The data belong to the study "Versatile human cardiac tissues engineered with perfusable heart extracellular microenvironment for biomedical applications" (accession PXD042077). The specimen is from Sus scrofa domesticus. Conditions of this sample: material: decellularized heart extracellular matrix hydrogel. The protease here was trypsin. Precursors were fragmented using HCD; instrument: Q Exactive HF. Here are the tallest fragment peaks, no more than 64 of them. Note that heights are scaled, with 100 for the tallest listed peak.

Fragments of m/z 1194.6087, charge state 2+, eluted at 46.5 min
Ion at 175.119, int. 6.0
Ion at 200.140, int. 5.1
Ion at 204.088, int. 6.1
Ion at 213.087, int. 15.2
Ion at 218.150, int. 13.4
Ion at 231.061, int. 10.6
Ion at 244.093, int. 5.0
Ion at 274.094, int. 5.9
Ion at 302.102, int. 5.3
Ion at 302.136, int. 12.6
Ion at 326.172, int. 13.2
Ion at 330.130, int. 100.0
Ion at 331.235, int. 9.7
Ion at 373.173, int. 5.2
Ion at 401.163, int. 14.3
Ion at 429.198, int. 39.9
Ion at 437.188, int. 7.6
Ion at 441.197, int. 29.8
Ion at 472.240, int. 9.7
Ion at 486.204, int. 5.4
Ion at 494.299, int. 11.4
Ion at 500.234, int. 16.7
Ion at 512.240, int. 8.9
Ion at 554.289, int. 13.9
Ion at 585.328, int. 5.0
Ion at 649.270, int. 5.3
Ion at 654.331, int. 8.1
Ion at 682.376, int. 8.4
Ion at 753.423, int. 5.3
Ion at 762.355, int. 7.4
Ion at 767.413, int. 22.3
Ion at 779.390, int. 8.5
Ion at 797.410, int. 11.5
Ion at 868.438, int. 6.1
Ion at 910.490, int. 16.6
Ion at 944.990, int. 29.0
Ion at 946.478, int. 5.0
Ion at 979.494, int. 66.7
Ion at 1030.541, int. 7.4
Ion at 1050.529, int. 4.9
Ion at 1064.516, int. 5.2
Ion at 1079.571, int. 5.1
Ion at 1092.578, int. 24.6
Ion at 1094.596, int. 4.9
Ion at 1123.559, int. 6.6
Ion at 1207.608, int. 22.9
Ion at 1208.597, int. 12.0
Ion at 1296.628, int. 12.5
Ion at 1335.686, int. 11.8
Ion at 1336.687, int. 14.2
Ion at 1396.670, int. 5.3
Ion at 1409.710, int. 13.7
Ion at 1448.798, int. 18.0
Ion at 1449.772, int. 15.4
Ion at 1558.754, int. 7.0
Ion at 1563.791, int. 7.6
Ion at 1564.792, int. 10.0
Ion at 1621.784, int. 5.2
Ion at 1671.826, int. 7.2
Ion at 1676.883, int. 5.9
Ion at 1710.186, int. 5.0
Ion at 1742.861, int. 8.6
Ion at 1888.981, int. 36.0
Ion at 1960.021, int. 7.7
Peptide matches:
  DDVVAPDLDLKDIPDLC[Carbamidomethyl]YLAK [99%]
Formula: C106H170N24O36S
Calculated mass: 2387.1930 Da
Precursor error: +4.1 ppm
Share of listed intensity explained: 75%
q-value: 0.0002
Neutral mass: 2387.203 Da
Residues whose order the peaks leave open: P6-D7, P14-D15, A20-K21
Explained peaks: y2 at 218.15, y3 at 331.24, y4 at 494.30, y5 at 654.33, y6 at 767.41, y8 at 979.49, y9 at 1092.58, y10 at 1207.61, y11 at 1335.69, y12 at 1448.80, y13 at 1563.79, y14 at 1676.88, y16 at 1888.98, y16++ at 944.99, y17 at 1960.02, y19++ at 1079.57, b2 at 231.06, b3 at 330.13, b4 at 429.20, b5 at 500.23, b12 at 1296.63, b13 at 1409.71, b15 at 1621.78, y2-H2O at 200.14, a3 at 302.14, a5 at 472.24, PD internal at 213.09, PDL internal at 326.17, LC[Carbamidomethyl]Y internal at 437.19, PDLD internal at 441.20, PDLC[Carbamidomethyl] internal at 486.20, PDLC[Carbamidomethyl]Y internal at 649.27, PDLDLK internal at 682.38, PDLC[Carbamidomethyl]YL internal at 762.36, y11 isotope at 1336.69, y13 isotope at 1564.79